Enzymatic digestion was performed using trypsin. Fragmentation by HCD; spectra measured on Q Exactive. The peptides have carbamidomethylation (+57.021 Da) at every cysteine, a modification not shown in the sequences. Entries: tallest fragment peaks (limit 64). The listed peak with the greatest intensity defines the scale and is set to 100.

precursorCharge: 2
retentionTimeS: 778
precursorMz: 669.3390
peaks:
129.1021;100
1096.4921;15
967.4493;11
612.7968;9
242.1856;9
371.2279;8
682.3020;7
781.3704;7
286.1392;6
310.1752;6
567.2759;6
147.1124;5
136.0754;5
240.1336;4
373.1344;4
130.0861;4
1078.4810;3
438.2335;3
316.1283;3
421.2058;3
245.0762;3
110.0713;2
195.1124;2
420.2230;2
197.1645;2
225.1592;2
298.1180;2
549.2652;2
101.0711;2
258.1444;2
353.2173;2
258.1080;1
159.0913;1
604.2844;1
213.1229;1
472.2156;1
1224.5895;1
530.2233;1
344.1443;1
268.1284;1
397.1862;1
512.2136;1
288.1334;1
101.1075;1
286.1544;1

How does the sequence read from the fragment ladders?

The uncharged mass of the precursor at m/z 669.3390 (2+) is 1336.663 Da.

In the y series, reading runs from the C-terminus and begins at water plus a proton (19.018):
y1 147.1124: +128.0946 = K
y2 310.1752: +163.0628 = Y
y3 438.2335: +128.0583 = Q
y4 567.2759: +129.0424 = E
y5 682.3020: +115.0261 = D
y6 781.3704: +99.0684 = V
y7 967.4493: +186.0789 = W
y8 1096.4921: +129.0428 = E
y9 1224.5895: +128.0974 = K
Final y -> MH+: 113.08 = L/I

Reading from the N-terminal end, the b series starts at a proton (1.007):
b2 242.1856: +241.1783 = a gap consistent with K + L/I
b3 371.2279: +129.0423 = E

matched_peptide = IKEWVDEQYK; calculated_mass = 1336.666 Da. Caveat: nothing in these steps tells L from I.

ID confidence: 99%
Matched peaks:
y1: 147.1124
y2: 310.1752
y3: 438.2335
y4: 567.2759
y5: 682.3020
y6: 781.3704
y7: 967.4493
y8: 1096.4921
y9: 1224.5895
y9 2+: 612.7968
b2: 242.1856
b3: 371.2279
y1-H2O: 129.1021
y1-NH3: 130.0861
y3-H2O: 420.2230
y3-NH3: 421.2058
y4-H2O: 549.2652
y8-H2O: 1078.4810
y9-NH3 2+: 604.2844
b2-NH3: 225.1592
b3-H2O: 353.2173
internal KE-H2O: 240.1336
internal DE: 245.0762
internal EQ: 258.1080
internal KE: 258.1444
internal WV: 286.1544
internal EW-CO: 288.1334
internal EW-H2O: 298.1180
internal EW: 316.1283
internal VDE: 344.1443
internal DEQ: 373.1344
internal EWVD: 530.2233
immonium Q: 101.0711
immonium K: 101.1075
immonium Y: 136.0754
immonium W: 159.0913